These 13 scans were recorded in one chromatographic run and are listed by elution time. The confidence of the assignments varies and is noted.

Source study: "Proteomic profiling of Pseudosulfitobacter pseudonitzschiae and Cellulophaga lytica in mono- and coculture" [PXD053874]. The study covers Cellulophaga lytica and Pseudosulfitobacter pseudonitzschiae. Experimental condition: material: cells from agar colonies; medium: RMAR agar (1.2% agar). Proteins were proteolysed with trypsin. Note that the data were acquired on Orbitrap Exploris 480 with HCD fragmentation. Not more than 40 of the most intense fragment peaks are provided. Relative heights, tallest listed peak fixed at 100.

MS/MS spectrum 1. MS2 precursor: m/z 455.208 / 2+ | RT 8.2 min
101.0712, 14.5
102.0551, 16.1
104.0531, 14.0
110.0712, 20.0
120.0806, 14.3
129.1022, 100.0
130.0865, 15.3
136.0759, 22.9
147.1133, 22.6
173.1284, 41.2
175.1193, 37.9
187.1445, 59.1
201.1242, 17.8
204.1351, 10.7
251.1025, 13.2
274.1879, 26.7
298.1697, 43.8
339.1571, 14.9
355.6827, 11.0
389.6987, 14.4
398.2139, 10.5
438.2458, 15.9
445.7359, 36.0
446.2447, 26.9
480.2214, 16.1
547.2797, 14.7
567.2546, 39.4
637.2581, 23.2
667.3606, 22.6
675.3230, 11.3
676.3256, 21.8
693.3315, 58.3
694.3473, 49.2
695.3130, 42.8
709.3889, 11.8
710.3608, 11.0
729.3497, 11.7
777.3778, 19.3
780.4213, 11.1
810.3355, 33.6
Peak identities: 175.12 y1, 480.22 y4, 567.25 y5, 695.31 y6, 810.34 y7, 339.16 y6-H2O++, 101.07 imm Q, 104.05 imm M
Sequence: VDQSSMSR
Reliability: firm

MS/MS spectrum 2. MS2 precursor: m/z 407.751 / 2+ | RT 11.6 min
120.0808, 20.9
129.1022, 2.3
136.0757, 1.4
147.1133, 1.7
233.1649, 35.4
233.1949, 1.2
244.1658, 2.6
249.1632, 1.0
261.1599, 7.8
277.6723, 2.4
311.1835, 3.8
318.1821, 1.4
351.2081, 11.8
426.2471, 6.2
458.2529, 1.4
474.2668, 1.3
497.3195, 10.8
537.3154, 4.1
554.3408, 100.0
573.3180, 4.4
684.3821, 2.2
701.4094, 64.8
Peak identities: 147.11 y1, 244.17 y2, 497.32 y4, 249.16 y4++, 554.34 y5, 277.67 y5++, 701.41 y6, 351.21 y6++, 261.16 b2, 318.18 b3, 129.10 y1-H2O, 537.32 y5-NH3, 684.38 y6-NH3, 233.16 a2, 311.18 int GPR, 458.25 int FGPR, 120.08 imm F
Sequence: IFGPRPK
Reliability: firm

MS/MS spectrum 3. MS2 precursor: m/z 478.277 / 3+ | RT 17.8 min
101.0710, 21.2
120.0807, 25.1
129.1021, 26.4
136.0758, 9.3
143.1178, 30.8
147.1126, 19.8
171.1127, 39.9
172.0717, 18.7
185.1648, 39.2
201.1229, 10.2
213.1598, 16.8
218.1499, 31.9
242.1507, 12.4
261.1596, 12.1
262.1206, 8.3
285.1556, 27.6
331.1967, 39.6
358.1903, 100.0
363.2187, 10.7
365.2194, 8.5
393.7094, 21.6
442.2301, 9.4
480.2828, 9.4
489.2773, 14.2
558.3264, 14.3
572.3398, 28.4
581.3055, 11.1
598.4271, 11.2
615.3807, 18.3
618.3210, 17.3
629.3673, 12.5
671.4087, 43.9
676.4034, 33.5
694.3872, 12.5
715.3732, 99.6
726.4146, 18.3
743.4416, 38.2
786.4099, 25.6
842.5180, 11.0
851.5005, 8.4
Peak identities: 147.11 y1, 480.28 y4, 676.40 y6, 558.33 b6, 629.37 b7, 129.10 y1-H2O, 242.15 b5-H2O++, 101.07 imm Q, 136.08 imm Y
Sequence: KSALTGAQPVAVYK
Reliability: good
Further peaks fit a co-eluting peptide: GLAPENLSR (2+, m/z 478.76): 171.11 b2, 489.28 y4, 618.32 y5, 715.37 y6, 786.41 y7

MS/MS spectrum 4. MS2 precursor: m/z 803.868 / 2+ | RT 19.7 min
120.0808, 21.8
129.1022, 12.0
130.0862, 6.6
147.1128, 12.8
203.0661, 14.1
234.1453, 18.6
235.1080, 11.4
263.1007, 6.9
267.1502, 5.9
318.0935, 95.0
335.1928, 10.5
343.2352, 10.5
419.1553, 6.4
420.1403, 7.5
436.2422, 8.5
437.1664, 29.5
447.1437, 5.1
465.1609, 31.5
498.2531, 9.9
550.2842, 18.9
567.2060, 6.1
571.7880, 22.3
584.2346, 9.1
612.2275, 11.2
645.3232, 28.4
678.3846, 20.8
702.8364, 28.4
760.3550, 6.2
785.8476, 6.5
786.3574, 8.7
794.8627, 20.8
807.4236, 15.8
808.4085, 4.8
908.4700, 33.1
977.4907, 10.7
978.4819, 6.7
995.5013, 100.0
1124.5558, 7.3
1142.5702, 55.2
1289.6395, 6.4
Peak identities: 147.11 y1, 234.15 y2, 335.19 y3, 436.24 y4, 550.28 y5, 678.38 y6, 807.42 y7, 908.47 y8, 995.50 y9, 498.25 y9++, 1142.57 y10, 571.79 y10++, 1289.64 y11, 645.32 y11++, 702.84 y12++, 760.36 y13++, 203.07 b2, 318.09 b3, 465.16 b4, 612.23 b5, 129.10 y1-H2O, 130.09 y1-NH3, 977.49 y9-H2O, 978.48 y9-NH3, 1124.56 y10-H2O, 437.17 a4, 584.23 a5, 794.86 prec-H2O++, 235.11 int FS, 263.10 int DF, 120.08 imm F
Sequence: SDDFFSTEKNTTSK
Reliability: firm

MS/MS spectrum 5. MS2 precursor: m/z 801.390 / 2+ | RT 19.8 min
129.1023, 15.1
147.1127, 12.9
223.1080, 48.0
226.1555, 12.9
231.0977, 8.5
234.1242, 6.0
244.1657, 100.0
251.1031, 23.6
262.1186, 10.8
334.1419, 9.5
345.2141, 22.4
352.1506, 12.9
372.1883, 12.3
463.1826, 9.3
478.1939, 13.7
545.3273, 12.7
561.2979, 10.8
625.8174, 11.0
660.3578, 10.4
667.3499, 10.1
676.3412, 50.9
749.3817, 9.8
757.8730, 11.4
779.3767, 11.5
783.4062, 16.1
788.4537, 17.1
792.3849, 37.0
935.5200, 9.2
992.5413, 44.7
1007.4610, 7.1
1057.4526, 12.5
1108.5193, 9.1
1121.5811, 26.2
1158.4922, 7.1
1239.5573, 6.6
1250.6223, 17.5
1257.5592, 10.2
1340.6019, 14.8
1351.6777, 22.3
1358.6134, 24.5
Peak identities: 147.11 y1, 244.17 y2, 345.21 y3, 545.33 y5, 660.36 y6, 788.45 y7, 935.52 y8, 992.54 y9, 1121.58 y10, 561.30 y10++, 1250.62 y11, 625.82 y11++, 1351.68 y12, 676.34 y12++, 757.87 y13++, 251.10 b2, 352.15 b3, 1057.45 b9, 1158.49 b10, 1257.56 b11, 1358.61 b12, 129.10 y1-H2O, 226.16 y2-H2O, 334.14 b3-H2O, 463.18 b4-H2O, 1239.56 b11-H2O, 1340.60 b12-H2O, 223.11 a2, 792.38 prec-H2O++, 231.10 int TE
Sequence: SYTEEGFKDTVTPK
Reliability: firm

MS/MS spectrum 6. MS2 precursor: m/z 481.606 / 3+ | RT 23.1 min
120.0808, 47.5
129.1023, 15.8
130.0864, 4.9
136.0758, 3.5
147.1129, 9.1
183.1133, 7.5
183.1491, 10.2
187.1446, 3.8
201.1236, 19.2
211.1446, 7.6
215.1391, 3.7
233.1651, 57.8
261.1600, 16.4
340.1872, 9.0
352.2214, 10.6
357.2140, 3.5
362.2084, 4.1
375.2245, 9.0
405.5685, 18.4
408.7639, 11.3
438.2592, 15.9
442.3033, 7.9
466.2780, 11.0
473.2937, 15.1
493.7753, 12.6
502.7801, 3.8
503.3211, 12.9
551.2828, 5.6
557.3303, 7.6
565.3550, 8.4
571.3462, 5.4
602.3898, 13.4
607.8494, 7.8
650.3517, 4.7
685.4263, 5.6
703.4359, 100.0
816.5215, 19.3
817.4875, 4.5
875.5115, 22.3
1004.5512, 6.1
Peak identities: 466.28 y3, 875.51 y7, 438.26 y7++, 1004.55 y8, 502.78 y8++, 607.85 y10++, 405.57 y10+++, 493.78 y8-H2O++, 201.12 a2, 136.08 imm Y
Sequence: EVPLEPNVVYKR
Reliability: good
Further peaks fit a co-eluting peptide: FLTVKLDK (2+, m/z 482.30): 147.11 y1, 261.16 b2, 362.21 b3, 375.22 y3, 503.32 y4, 602.39 y5, 703.44 y6, 816.52 y7, 817.49 b7

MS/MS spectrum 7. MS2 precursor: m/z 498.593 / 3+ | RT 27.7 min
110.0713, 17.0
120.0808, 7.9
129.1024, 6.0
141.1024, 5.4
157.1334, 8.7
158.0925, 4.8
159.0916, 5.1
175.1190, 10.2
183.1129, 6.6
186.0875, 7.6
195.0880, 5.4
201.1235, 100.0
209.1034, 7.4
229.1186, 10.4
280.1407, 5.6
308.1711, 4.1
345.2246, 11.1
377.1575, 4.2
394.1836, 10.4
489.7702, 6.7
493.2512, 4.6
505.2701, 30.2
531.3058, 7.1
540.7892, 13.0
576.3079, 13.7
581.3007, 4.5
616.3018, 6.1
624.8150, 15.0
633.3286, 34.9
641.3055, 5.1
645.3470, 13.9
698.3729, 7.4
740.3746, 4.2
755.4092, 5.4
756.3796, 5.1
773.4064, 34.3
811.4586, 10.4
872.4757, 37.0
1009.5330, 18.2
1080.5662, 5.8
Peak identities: 175.12 y1, 345.22 y3, 531.31 y4, 645.35 y5, 773.41 y6, 872.48 y7, 1009.53 y8, 505.27 y8++, 1080.57 y9, 540.79 y9++, 576.31 y10++, 633.33 y11++, 229.12 b2, 158.09 y1-NH3, 756.38 y6-NH3, 624.82 y11-NH3++, 201.12 a2, 186.09 int NA, 209.10 int AH, 280.14 int AAH, 308.17 int AHV, 394.18 int NAAH, 110.07 imm H, 159.09 imm W
Sequence: DLNAAHVQNWGLR
Reliability: firm

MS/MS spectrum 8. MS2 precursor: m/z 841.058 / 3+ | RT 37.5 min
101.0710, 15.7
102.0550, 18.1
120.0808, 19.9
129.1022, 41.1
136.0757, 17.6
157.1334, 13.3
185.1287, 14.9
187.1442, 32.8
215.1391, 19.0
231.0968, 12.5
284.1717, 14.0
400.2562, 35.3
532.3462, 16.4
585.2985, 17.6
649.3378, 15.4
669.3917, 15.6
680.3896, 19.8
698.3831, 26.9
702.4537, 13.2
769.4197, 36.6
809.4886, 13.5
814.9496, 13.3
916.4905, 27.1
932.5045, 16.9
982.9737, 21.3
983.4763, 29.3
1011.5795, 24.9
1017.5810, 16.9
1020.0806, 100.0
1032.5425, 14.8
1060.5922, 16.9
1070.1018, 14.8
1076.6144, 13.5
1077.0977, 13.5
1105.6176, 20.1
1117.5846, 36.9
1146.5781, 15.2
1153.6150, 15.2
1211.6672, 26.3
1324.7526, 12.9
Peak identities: 284.17 y2, 585.30 y5, 698.38 y6, 769.42 y7, 916.49 y8, 1146.58 y10, 982.97 y16++, 129.10 y1-H2O, 101.07 imm Q, 102.06 imm E, 120.08 imm F, 136.08 imm Y, 983.48 y16++ M+1
Sequence: [Gln->pyro-Glu]-QTTENPWDKYETEFALDSVHK
Reliability: good

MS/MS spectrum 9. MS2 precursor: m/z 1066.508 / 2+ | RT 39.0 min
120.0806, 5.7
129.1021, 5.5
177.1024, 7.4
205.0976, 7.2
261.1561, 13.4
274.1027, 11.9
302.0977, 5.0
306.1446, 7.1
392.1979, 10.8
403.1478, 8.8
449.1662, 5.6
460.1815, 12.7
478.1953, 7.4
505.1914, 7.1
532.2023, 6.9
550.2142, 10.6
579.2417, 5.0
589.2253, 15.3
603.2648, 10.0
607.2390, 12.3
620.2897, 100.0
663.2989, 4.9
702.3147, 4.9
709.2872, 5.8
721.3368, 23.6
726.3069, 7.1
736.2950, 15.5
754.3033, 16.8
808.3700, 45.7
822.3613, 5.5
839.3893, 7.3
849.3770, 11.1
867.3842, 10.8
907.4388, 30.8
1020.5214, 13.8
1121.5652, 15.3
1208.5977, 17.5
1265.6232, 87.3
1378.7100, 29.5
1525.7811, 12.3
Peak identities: 261.16 y2, 392.20 y3, 620.29 y5, 721.34 y6, 808.37 y7, 907.44 y8, 1020.52 y9, 1121.57 y10, 1208.60 y11, 1265.62 y12, 1378.71 y13, 1525.78 y14, 205.10 b2, 306.14 b3, 478.20 b5, 607.24 b6, 754.30 b7, 867.38 b8, 129.10 y1-H2O, 603.26 y5-NH3, 460.18 b5-H2O, 589.23 b6-H2O, 736.30 b7-H2O, 849.38 b8-H2O, 177.10 a2, 579.24 a6, 726.31 a7, 839.39 a8, 274.10 int TGD, 302.10 int GDE, 403.15 int TGDE, 449.17 int GDEF, 120.08 imm F
Sequence: GFTGDEFIGSTIVSTPMMNK
Reliability: firm

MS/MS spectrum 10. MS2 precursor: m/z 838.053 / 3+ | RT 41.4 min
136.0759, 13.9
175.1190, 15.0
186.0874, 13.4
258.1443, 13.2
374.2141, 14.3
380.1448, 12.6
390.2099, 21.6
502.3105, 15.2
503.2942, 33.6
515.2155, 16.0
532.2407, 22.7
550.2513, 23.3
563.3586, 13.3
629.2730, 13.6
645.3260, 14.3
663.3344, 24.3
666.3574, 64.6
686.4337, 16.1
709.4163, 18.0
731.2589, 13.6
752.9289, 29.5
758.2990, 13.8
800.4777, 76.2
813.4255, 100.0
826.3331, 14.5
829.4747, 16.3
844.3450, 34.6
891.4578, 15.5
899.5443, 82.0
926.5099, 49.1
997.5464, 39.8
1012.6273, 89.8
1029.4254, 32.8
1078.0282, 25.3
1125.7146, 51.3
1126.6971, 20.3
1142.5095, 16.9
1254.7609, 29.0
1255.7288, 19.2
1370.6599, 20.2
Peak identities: 175.12 y1, 390.21 y3, 503.29 y4, 666.36 y5, 813.43 y6, 926.51 y7, 997.55 y8, 1370.66 y11, 891.46 y15++, 731.26 b6, 844.35 b7, 1029.43 b9, 515.22 b9++, 1142.51 b10, 629.27 b11++, 826.33 b7-H2O, 186.09 int GQ, 136.08 imm Y
Sequence: C[+71.0371]SHGC[+71.0371]TIGQLDEEALFYLQSR
Reliability: good

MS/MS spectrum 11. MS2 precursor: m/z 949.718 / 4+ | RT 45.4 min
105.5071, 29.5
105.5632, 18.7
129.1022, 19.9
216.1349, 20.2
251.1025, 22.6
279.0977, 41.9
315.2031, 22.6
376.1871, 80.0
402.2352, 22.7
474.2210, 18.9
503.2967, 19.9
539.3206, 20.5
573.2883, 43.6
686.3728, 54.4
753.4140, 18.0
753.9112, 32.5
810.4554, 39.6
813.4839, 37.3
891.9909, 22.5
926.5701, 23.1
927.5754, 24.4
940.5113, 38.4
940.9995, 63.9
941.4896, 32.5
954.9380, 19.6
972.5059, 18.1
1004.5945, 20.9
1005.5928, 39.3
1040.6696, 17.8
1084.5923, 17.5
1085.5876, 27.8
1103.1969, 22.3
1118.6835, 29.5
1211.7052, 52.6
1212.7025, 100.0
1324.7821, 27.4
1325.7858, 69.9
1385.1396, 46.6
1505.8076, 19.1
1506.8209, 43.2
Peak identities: 954.94 y17++, 1385.14 y25++, 1103.20 y30+++, 376.19 b3, 129.10 y1-H2O
Sequence: LFDIPTLNLPGSLEVYDPEHDEKVTTSYTGMEGK
Reliability: tentative
Further peaks fit a co-eluting peptide: SKEEVIGDIIGLLQSPAK (2+, m/z 949.04): 216.13 b2, 315.20 y3, 402.24 y4, 474.22 b4, 573.29 b5, 686.37 b6, 813.48 y8, 926.57 y9, 1084.59 b10, 1211.71 y12, 1324.78 y13

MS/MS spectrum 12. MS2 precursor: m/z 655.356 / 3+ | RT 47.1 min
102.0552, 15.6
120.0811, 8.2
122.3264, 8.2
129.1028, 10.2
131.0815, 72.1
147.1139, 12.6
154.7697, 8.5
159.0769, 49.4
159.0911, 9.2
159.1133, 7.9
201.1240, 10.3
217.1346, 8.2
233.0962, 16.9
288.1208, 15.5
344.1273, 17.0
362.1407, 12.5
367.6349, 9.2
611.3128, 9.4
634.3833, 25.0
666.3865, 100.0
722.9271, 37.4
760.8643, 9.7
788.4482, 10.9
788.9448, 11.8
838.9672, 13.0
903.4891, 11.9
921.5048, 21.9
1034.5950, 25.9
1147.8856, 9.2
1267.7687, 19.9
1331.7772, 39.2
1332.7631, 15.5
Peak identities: 147.11 y1, 921.50 y8, 1034.60 y9, 1331.78 y12, 666.39 y12++, 722.93 y13++, 788.45 y14++, 838.97 y15++, 903.49 y16++, 159.08 b2, 288.12 b3, 129.10 y1-H2O, 201.12 y2-NH3, 1267.77 y12-CH4SO, 634.38 y12-CH4SO++, 131.08 a2, 233.10 int TM, 344.13 int ETM-H2O, 362.14 int ETM, 102.06 imm E, 788.94 y14++ M+1
Sequence: SAETMLPTVISM[Oxidation]LDKLAK
Reliability: good

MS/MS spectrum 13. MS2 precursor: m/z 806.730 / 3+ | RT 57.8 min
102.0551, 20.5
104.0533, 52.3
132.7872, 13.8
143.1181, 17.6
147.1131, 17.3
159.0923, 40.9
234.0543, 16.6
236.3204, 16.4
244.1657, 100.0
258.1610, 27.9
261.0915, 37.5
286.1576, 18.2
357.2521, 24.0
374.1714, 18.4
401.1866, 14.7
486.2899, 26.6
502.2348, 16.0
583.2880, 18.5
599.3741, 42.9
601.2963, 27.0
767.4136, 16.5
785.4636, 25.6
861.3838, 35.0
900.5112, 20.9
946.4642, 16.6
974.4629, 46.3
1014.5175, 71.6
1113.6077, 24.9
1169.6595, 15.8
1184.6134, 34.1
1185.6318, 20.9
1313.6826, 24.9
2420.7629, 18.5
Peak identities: 147.11 y1, 244.17 y2, 357.25 y3, 486.29 y4, 599.37 y5, 785.46 y6, 1014.52 y8, 1113.61 y9, 1184.61 y10, 1313.68 y11, 286.16 b2, 401.19 b3, 502.23 b4, 601.30 b5, 861.38 b7, 974.46 b8, 583.29 b5-H2O, 258.16 a2, 261.09 int ME, 102.06 imm E, 104.05 imm M, 159.09 imm W
Sequence: WVDTVMELMEAVDNWIELPK
Reliability: firm